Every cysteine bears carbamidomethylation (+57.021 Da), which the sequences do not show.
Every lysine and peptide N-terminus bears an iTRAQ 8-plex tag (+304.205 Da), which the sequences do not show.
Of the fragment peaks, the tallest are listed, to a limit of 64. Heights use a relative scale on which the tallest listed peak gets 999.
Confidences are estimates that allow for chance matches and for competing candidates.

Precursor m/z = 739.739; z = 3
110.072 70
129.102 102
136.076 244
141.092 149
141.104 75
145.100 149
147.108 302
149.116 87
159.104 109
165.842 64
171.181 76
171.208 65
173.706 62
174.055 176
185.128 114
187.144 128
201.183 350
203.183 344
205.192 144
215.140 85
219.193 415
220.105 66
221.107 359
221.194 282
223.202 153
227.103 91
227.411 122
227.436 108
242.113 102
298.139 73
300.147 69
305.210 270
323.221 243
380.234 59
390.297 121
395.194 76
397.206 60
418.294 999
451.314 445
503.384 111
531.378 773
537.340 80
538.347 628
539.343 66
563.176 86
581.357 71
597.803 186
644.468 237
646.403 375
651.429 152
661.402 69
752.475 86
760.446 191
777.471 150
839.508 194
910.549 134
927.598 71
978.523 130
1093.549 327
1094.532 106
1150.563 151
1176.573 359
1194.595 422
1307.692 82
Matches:
1. LLDNW(diox)DTLASTLSK | good, 90%
Mods: dioxidation on W5 | Formula: C84[13C]14H161N23[15N]2O32 | Calculated mass: 2216.2150 Da | Explained intensity: 49% | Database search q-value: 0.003 | Precursor neutral mass: 2216.195 Da
Ion assignments: 418.294 (b1); 531.378 (b2); 538.347 (y2); 451.314 (y1); 1194.595 (b7); 646.403 (b3); 1176.573 (b7-18); 1093.549 (b6); 305.210 (tag ion); 839.508 (y5); 760.446 (b4); 651.429 (y3); 910.549 (y6); 978.523 (b5); 187.144 (internal-TL-28); 390.297 (a1); 185.128 (internal-LA); 503.384 (a2); 752.475 (y4); 215.140 (internal-TL)

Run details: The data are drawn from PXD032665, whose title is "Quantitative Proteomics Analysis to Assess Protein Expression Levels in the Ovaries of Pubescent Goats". organism=Capra hircus. Recorded for this sample: strain: Anhui white goat; material: ovary; itraq mix: prepubertal and pubertal ovaries. Protein digestion was performed with trypsin. Acquisition instrument: Q Exactive HF.